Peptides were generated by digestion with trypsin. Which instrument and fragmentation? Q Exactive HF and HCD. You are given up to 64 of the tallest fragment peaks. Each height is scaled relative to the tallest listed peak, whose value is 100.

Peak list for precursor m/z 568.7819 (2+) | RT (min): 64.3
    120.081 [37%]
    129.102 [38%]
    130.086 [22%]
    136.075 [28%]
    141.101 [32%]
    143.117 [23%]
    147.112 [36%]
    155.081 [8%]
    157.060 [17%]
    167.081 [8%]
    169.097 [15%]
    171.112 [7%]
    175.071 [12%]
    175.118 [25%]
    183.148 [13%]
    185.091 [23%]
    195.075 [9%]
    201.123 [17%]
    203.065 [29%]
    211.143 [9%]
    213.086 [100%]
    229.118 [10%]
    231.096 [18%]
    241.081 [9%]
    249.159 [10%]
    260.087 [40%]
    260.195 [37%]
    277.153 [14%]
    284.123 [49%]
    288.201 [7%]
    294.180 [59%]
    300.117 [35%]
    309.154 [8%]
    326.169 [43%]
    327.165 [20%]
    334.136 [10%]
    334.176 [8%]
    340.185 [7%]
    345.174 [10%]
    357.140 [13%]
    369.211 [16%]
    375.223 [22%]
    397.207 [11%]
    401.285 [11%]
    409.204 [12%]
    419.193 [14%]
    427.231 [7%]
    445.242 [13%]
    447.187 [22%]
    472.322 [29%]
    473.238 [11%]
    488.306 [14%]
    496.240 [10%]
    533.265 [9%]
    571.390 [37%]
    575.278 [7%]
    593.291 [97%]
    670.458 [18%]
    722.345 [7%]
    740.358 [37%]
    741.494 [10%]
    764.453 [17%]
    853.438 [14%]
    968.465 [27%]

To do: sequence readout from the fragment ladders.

Precursor m/z 568.7819, charge 2+, neutral mass 1135.549 Da.

The y-ion series, read from the C-terminus, with a start of 19.018 (water plus a proton):
y1 147.112: +128.094 = K
y2 294.180: +147.068 = F
y3 409.204: +115.024 = D
y4 496.240: +87.036 = S
y5 593.291: +97.051 = P
y6 740.358: +147.067 = F
y7 853.438: +113.080 = L/I
y8 968.465: +115.027 = D
How far from the last y ion to MH+? 168.09 = a gap that could be A + P

b ladder (N-terminus first), start = proton (1.007):
b2 169.097: +168.090 = a gap that could be A + P
b3 284.123: +115.026 = D
b4 397.207: +113.084 = L/I

Partial sequence: <168.090>DLFPSDFK. Read L as L or I.

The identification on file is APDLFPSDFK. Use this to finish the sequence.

- AP: calculated 168.090, observed 168.090
Calculated mass 1135.555 Da; observed 1135.549 Da.

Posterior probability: 0.99
Identified fragments: Imm-F at 120.081, y1-H2O at 129.102, y1-NH3 at 130.086, a2 at 141.101, y1 at 147.112, b2 at 169.097, y2-NH3 at 277.153, b3 at 284.123, y2 at 294.180, int. PSD at 300.117, int. PDL at 326.169, a4 at 369.211, b4 at 397.207, y3 at 409.204, y7 2+ at 427.231, int. LFPS at 445.242, int. FPSD at 447.187, int. PDLF at 473.238, y4 at 496.240, y9 2+ at 533.265, y5-H2O at 575.278, y5 at 593.291, y6-H2O at 722.345, y6 at 740.358, y7 at 853.438, y8 at 968.465